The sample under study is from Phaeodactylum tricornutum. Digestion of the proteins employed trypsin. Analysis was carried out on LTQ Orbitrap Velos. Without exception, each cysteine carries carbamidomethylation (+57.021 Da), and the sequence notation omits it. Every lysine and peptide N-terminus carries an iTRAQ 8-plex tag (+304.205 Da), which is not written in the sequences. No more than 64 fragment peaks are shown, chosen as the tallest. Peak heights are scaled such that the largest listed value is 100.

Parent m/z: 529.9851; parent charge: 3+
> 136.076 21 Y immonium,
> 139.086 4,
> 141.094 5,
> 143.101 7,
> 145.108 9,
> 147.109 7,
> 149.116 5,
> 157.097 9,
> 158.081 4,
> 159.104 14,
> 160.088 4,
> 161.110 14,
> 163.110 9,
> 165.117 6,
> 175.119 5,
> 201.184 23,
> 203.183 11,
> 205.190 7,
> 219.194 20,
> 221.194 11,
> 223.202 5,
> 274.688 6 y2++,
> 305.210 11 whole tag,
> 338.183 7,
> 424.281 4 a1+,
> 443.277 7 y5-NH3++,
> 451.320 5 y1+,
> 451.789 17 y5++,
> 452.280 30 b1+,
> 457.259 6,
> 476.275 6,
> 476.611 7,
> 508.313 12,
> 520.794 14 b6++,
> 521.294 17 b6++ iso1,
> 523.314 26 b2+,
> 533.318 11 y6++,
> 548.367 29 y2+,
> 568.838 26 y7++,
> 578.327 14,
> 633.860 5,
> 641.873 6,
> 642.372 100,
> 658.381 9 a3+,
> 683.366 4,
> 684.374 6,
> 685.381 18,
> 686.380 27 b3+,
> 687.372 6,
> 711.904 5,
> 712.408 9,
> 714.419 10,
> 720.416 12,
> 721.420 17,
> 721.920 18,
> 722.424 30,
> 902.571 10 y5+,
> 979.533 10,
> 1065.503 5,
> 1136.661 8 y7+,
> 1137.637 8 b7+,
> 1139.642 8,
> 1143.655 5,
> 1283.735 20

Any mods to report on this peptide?
No, nothing to report.

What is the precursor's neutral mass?
1586.933 Da, found by subtracting 1.00728 from the m/z and multiplying the difference by 3.

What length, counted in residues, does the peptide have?
It contains 8 residues.

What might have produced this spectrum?
FAYPTRPK
Posterior probability: 95%
Other contenders: none

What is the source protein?
ABC transporter (PHATRDRAFT_21548, B7G341), residues 725 to 732.

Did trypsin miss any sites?
No missed cleavages.